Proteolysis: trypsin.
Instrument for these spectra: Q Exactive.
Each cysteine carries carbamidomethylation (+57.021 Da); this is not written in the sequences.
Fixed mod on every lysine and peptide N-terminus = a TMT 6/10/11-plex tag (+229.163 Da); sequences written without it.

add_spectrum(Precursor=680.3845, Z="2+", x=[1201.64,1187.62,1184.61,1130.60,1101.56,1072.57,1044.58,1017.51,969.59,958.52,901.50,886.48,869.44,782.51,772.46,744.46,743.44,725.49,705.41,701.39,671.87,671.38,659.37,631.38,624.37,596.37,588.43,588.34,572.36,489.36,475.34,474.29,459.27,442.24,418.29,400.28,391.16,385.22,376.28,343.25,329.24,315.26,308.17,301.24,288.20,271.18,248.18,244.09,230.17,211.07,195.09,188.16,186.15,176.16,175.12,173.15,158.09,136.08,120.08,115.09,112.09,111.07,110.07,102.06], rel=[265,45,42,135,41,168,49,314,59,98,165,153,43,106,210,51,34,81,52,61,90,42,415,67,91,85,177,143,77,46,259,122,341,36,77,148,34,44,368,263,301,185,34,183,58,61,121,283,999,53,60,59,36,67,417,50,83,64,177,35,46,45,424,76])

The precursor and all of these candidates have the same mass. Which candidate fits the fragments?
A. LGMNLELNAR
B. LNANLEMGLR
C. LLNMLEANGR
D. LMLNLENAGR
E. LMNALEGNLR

Final answer: E, LMNALEGNLR.

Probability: 99%
Fragment assignments: immonium E = 102.06; immonium R-NH3 = 112.09; y1-NH3 = 158.09; y1 = 175.12; intact tag = 230.17; y2-NH3 = 271.18; y2 = 288.20; a1 = 315.26; b1 = 343.25; y3-NH3 = 385.22; y4-NH3 = 442.24; y4 = 459.27; b2 = 474.29; b3 = 588.34; a4 = 631.38; b4 = 659.37; parent-H2O^2 = 671.38; parent-NH3^2 = 671.87; y6 = 701.39; a5 = 744.46; b5 = 772.46; y8-NH3 = 869.44; y8 = 886.48; b6 = 901.50; b7 = 958.52; y9 = 1017.51; a8 = 1044.58; b8 = 1072.57